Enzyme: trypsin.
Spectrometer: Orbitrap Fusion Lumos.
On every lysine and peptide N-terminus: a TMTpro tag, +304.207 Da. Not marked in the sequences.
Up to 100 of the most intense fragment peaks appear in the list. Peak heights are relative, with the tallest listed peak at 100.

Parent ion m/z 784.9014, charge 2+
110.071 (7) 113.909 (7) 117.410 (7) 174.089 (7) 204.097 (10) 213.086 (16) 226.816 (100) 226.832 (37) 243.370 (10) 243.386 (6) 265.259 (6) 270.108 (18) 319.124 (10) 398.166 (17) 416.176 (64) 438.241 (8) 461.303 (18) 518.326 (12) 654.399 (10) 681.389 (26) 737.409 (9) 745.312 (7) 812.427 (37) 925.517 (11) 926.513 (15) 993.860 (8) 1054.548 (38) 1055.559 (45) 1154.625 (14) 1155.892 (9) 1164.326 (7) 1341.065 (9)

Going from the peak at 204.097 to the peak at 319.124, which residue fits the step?
The difference is 115.027, which corresponds to aspartate (D), residue mass 115.027.

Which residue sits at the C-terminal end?
That is glutamine (Q).

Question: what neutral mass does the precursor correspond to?
Take the m/z, subtract 1.00728, multiply what remains by 2, and you get 1567.788 Da.

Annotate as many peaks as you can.
204.097 → y2
319.124 → y3
416.176 → y4
461.303 → b2
518.326 → b3
681.389 → b4
812.427 → b5
925.517 → b6
1054.548 → b7
398.166 → y4-H2O
213.086 → int(PD)
270.108 → int(PDG)
1055.559 → b7 13C

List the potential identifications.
{"GVGYMLEVPDGQ": "99%"}

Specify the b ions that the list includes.
b2, b3, b4, b5, b6 and b7.